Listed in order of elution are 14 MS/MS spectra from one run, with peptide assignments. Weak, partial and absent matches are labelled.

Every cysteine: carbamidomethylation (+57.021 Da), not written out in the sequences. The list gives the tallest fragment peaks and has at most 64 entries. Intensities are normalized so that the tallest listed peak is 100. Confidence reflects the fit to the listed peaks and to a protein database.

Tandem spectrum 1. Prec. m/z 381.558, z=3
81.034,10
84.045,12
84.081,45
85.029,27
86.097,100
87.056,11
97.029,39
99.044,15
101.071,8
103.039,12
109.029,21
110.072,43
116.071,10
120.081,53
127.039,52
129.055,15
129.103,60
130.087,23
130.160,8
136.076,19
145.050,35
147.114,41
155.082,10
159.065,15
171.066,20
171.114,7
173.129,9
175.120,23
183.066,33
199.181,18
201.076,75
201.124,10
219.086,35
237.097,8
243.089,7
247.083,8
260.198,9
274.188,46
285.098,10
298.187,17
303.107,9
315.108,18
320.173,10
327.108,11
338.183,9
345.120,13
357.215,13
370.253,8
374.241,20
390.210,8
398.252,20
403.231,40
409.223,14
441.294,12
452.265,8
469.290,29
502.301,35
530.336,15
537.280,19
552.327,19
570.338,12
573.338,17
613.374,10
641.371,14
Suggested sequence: RIGAATAVEVR - confident
Identified fragments: 175.120 y1 | 274.188 y2 | 403.231 y3 | 502.301 y4 | 573.338 y5 | 398.252 b4 | 469.290 b5 | 570.338 b6 | 641.371 b7 | 452.265 b5-NH3 | 552.327 b6-H2O | 441.294 a5 | 84.045 imm(E-H2O) | 86.097 imm(L/I)

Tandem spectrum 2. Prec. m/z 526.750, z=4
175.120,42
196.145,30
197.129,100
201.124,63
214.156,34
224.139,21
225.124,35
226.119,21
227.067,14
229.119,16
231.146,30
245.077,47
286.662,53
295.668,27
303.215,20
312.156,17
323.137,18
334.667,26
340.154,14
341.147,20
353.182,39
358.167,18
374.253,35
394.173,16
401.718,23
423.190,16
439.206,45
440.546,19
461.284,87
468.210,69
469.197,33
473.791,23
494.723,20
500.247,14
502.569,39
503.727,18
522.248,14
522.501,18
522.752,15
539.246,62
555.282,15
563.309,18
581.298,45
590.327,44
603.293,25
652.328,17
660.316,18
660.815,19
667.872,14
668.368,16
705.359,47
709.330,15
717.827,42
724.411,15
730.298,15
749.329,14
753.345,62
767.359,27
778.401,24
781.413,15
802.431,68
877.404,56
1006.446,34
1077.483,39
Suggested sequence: QLEDIADNKAEGDDESAKR - confident
Identified fragments: 175.120 y1 | 303.215 y2 | 374.253 y3 | 461.284 y4 | 231.146 y4^2 | 590.327 y5 | 295.668 y5^2 | 705.359 y6 | 353.182 y6^2 | 877.404 y8 | 439.206 y8^2 | 1006.446 y9 | 503.727 y9^2 | 1077.483 y10 | 539.246 y10^2 | 603.293 y11^2 | 660.316 y12^2 | 440.546 y12^3 | 717.827 y13^2 | 753.345 y14^2 | 502.569 y14^3 | 286.662 y5-H2O^2 | 494.723 y9-H2O^2 | 224.139 b2-H2O | 225.124 b2-NH3 | 468.210 b4-H2O | 469.197 b4-NH3 | 581.298 b5-H2O | 652.328 b6-H2O | 767.359 b7-H2O | 749.329 b14-NH3^2 | 214.156 a2 | 522.248 parent-H2O^4 | 201.124 internal-DI-CO | 227.067 internal-ED-H2O | 229.119 internal-DI | 245.077 internal-ED | 522.501 parent-H2O^4 M+1 | 522.752 parent-H2O^4 M+2 | 660.815 y12^2 M+1

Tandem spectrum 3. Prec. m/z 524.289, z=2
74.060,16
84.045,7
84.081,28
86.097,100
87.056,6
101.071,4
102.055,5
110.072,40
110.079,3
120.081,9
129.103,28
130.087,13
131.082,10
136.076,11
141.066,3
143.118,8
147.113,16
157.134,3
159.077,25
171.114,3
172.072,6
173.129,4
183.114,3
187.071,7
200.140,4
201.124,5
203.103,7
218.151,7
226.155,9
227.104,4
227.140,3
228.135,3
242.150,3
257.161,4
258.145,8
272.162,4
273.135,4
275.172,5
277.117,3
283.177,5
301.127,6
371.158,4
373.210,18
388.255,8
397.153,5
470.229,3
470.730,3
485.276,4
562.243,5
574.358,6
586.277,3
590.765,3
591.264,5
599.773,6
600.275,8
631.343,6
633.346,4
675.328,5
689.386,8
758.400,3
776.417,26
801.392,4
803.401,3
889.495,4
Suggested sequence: TGLSDSVLQK - confident
Identified fragments: 147.113 y1 | 275.172 y2 | 388.255 y3 | 574.358 y5 | 689.386 y6 | 776.417 y7 | 889.495 y8 | 159.077 b2 | 272.162 b3 | 129.103 y1-H2O | 130.087 y1-NH3 | 257.161 y2-H2O | 258.145 y2-NH3 | 758.400 y7-H2O | 141.066 b2-H2O | 74.060 a1 | 131.082 a2 | 143.118 internal-GL-CO | 171.114 internal-GL | 173.129 internal-LS-CO | 183.114 internal-LS-H2O | 201.124 internal-LS | 242.150 internal-LQ | 84.045 imm(Q-NH3) | 84.081 imm(K-NH3) | 86.097 imm(L/I) | 101.071 imm(Q)

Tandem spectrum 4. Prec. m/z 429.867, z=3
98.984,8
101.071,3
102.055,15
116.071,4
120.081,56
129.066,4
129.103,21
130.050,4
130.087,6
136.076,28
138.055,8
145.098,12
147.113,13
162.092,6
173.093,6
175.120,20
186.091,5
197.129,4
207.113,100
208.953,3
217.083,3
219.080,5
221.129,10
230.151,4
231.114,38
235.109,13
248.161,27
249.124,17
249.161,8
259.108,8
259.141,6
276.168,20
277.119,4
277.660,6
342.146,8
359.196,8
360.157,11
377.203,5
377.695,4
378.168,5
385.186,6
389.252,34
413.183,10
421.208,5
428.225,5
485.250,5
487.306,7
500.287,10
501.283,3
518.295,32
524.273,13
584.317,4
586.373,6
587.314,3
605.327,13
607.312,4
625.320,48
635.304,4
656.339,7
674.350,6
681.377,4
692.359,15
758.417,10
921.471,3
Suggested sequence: EFTAM(+15.99)SSELTR - confident
Identified fragments: 175.120 y1 | 276.168 y2 | 389.252 y3 | 518.295 y4 | 605.327 y5 | 692.359 y6 | 277.119 b2 | 378.168 b3 | 259.141 y2-NH3 | 500.287 y4-H2O | 587.314 y5-H2O | 674.350 y6-H2O | 259.108 b2-H2O | 360.157 b3-H2O | 102.055 a1 | 249.124 a2 | 120.081 imm(F)

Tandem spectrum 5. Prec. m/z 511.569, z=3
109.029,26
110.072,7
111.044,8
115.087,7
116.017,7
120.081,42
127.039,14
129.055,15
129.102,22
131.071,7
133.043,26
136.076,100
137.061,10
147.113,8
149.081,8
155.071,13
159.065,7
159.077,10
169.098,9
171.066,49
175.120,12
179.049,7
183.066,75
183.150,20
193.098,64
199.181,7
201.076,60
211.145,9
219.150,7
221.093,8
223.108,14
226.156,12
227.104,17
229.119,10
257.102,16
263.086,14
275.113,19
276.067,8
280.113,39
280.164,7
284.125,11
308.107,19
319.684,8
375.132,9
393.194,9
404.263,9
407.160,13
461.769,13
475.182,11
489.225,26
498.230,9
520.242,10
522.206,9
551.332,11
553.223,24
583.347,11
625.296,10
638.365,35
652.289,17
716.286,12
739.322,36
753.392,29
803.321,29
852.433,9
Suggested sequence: GYIDAPLSYCM(+15.99)AR - confident
Identified fragments: 175.120 y1 | 393.194 y3 | 553.223 y4 | 716.286 y5 | 803.321 y6 | 221.093 b2 | 520.242 b5 | 489.225 y4-CH4SO | 652.289 y5-CH4SO | 739.322 y6-CH4SO | 498.230 y8-H2O^2 | 193.098 a2 | 284.125 internal-DAP | 133.043 imm(C(cam)) | 136.076 imm(Y)

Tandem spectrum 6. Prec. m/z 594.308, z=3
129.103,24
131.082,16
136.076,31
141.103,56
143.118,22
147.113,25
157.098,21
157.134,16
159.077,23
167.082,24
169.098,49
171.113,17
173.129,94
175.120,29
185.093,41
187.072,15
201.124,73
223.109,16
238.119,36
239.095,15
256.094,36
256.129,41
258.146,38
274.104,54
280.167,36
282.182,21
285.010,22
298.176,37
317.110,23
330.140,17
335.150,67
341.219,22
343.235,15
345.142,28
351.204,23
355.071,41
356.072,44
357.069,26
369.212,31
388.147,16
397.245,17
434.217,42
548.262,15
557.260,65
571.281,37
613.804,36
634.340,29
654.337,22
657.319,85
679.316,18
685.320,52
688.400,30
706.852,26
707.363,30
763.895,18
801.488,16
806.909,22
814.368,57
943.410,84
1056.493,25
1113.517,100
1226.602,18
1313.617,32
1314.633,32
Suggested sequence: APSLVSLGLEENHVCR - confident
Identified fragments: 175.120 y1 | 335.150 y2 | 434.217 y3 | 571.281 y4 | 685.320 y5 | 814.368 y6 | 943.410 y7 | 1056.493 y8 | 1113.517 y9 | 557.260 y9^2 | 1226.602 y10 | 613.804 y10^2 | 1313.617 y11 | 657.319 y11^2 | 706.852 y12^2 | 806.909 y14^2 | 169.098 b2 | 256.129 b3 | 369.212 b4 | 548.262 y9-H2O^2 | 238.119 b3-H2O | 351.204 b4-H2O | 141.103 a2 | 341.219 a4 | 143.118 internal-LG-CO | 157.098 internal-PS-CO | 167.082 internal-PS-H2O | 171.113 internal-LG | 173.129 internal-SL-CO | 185.093 internal-PS | 201.124 internal-SL | 258.146 internal-SLG | 280.167 internal-PSL-H2O | 298.176 internal-PSL | 397.245 internal-PSLV

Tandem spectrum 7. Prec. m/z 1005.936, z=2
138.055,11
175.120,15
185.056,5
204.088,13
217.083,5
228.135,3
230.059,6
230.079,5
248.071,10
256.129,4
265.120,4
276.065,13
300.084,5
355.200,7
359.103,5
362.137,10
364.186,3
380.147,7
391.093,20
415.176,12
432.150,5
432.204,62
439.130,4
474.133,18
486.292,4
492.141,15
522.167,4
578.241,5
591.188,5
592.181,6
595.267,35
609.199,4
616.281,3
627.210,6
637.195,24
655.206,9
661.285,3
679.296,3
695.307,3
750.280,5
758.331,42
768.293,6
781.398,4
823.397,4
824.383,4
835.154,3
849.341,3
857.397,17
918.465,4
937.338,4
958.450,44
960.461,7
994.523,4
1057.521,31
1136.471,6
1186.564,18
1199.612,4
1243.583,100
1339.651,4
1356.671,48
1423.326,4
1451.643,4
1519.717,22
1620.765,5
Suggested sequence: SEDCYLICFDFTRER - fairly confident
Identified fragments: 175.120 y1 | 823.397 y6 | 1243.583 y9 | 1356.671 y10 | 1519.717 y11 | 217.083 b2 | 492.141 b4 | 655.206 b5 | 768.293 b6 | 1339.651 y10-NH3 | 474.133 b4-H2O | 637.195 b5-H2O | 750.280 b6-H2O | 627.210 a5 | 439.130 internal-DCY

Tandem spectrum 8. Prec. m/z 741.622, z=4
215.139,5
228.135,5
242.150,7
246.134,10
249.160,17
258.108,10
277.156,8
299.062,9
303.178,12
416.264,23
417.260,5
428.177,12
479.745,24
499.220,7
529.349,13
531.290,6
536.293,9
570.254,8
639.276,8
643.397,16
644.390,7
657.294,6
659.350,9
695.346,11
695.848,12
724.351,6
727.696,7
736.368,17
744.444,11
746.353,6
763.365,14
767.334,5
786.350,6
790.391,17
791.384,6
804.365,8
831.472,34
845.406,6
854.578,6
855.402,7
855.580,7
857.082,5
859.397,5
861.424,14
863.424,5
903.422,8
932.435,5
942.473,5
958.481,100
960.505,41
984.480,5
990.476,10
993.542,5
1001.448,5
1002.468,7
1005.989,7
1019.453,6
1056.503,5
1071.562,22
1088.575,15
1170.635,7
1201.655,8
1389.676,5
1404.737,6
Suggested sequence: YISVGNEVQPSDQAASFVLPAMQNIER - fairly confident
Identified fragments: 531.290 y4 | 659.350 y5 | 790.391 y6 | 861.424 y7 | 958.481 y8 | 479.745 y8^2 | 1071.562 y9 | 1170.635 y10 | 1404.737 y12 | 277.156 b2 | 763.365 b7 | 845.406 b8-NH3 | 249.160 a2 | 428.177 internal-QPSD | 499.220 internal-PSDQA | 570.254 internal-PSDQAA

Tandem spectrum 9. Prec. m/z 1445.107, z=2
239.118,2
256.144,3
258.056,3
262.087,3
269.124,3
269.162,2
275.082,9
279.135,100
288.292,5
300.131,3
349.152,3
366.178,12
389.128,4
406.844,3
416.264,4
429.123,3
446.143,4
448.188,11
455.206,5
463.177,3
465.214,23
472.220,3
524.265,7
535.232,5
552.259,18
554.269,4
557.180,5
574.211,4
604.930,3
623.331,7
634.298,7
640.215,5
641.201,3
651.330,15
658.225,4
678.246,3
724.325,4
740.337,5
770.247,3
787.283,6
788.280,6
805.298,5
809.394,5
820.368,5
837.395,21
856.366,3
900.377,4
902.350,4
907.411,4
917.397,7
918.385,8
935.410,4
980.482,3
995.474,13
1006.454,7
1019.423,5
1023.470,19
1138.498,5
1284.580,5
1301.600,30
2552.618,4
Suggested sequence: CNNGQTFITCNYDPPGNWVGEWPY - fairly confident
Identified fragments: 279.135 y2 | 465.214 y3 | 1301.600 y11 | 275.082 b2 | 389.128 b3 | 446.143 b4 | 574.211 b5 | 935.410 b8 | 1284.580 y11-NH3 | 258.056 b2-NH3 | 429.123 b4-NH3 | 557.180 b5-NH3 | 658.225 b6-NH3 | 805.298 b7-NH3 | 917.397 b8-H2O | 918.385 b8-NH3 | 1019.423 b9-NH3 | 907.411 a8 | 262.087 internal-TC | 269.124 internal-PGN | 300.131 internal-NGQ | 366.178 internal-PPGN | 455.206 internal-PGNW | 472.220 internal-WVGE | 552.259 internal-PPGNW | 651.330 internal-PPGNWV

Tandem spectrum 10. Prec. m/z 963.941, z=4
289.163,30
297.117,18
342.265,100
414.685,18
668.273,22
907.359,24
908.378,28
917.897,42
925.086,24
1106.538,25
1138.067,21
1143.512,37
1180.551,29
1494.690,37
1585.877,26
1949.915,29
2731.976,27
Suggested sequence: SLTDPDHVLQSWDPTLVNPCTWFHVTCNQDNR - tentative
Identified fragments: 289.163 y2 | 907.359 y7 | 1143.512 y9 | 917.897 y14^2 | 1106.538 b10 | 1494.690 b13 | 1180.551 b21-NH3^2

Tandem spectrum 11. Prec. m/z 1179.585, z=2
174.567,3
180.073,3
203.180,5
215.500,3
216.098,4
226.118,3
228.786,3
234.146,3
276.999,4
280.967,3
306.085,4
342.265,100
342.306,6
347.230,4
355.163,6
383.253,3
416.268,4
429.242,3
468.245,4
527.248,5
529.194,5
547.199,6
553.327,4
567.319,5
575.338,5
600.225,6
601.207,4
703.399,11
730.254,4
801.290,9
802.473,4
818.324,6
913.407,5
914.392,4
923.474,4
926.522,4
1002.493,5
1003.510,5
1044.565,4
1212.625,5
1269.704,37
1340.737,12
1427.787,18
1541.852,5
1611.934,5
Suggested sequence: DTDNTAEALSAPQELVQEVLSK - fairly confident
Identified fragments: 234.146 y2 | 347.230 y3 | 575.338 y5 | 703.399 y6 | 802.473 y7 | 1269.704 y11 | 1340.737 y12 | 1427.787 y13 | 547.199 b5 | 818.324 b8 | 529.194 b5-H2O | 600.225 b6-H2O | 601.207 b6-NH3 | 730.254 b7-NH3 | 801.290 b8-NH3 | 913.407 b9-H2O | 914.392 b9-NH3 | 216.098 internal-NT | 226.118 internal-PQ | 355.163 internal-PQE | 468.245 internal-PQEL | 567.319 internal-PQELV

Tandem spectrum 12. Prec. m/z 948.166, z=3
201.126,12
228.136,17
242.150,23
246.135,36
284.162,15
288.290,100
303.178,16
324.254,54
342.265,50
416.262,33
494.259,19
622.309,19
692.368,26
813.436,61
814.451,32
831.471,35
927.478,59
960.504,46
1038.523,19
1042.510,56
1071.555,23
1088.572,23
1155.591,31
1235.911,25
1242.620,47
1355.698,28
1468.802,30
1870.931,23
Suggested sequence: STIQVYPGAWSAILISLDNPGAWNLR - fairly confident
Identified fragments: 813.436 y7 | 927.478 y8 | 1042.510 y9 | 1155.591 y10 | 1242.620 y11 | 1355.698 y12 | 1468.802 y13 | 692.368 b6 | 284.162 b3-H2O

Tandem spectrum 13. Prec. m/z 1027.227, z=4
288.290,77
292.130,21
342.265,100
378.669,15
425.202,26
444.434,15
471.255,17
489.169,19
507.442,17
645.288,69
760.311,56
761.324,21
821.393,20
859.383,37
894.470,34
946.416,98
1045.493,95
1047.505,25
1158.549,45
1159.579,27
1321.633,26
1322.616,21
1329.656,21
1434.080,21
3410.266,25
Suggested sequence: TIDASIHGVSGSGFTQTFEIDYQNSEYIVSVDGYYDK - fairly confident
Identified fragments: 425.202 y3 | 645.288 y5 | 760.311 y6 | 859.383 y7 | 946.416 y8 | 1045.493 y9 | 1158.549 y10 | 1321.633 y11 | 894.470 b9 | 1329.656 b14 | 821.393 b17-H2O^2 | 292.130 internal-YQ

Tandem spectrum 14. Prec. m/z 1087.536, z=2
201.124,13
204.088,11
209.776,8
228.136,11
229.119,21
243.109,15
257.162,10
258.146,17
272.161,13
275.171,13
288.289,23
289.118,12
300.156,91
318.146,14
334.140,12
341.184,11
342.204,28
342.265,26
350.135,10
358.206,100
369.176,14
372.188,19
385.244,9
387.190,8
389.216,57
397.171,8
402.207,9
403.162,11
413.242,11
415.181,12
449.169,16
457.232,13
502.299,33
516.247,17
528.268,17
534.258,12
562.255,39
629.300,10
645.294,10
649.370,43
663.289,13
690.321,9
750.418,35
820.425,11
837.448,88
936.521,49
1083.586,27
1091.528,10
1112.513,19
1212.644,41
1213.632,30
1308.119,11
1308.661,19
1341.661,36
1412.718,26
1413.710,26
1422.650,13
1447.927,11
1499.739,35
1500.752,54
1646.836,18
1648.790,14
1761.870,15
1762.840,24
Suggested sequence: ADIIDFSAEEFVSTFLNQK - confident
Identified fragments: 275.171 y2 | 389.216 y3 | 502.299 y4 | 649.370 y5 | 750.418 y6 | 837.448 y7 | 936.521 y8 | 1083.586 y9 | 1212.644 y10 | 1341.661 y11 | 1412.718 y12 | 1499.739 y13 | 300.156 b3 | 413.242 b4 | 528.268 b5 | 257.162 y2-H2O | 258.146 y2-NH3 | 372.188 y3-NH3 | 820.425 y7-NH3 | 272.161 a3 | 385.244 a4 | 201.124 internal-DI-CO | 228.136 internal-LN | 229.119 internal-DI | 243.109 internal-NQ | 342.204 internal-DII | 350.135 internal-DFS | 457.232 internal-DIID | 1413.710 y12 M+1 | 1500.752 y13 M+1

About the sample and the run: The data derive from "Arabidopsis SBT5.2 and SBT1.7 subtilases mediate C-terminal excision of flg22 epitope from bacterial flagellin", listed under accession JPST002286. The study sought Arabidopsis apoplastic proteases that cleave bacterial flagellin at the C-terminus of the flg22 epitope. Proteins secreted into submerged culture medium were separated by native two-dimensional electrophoresis, active gel pieces were found with a fluorescence-quenching substrate and identified by in-gel digestion proteomics. Flagellin digests made with medium from wild-type and subtilase mutant plants were compared, and the leaf apoplast proteome was compared with the submerged culture medium proteome. Protease for the digest: trypsin. MS/MS on Q Exactive, fragmentation by HCD.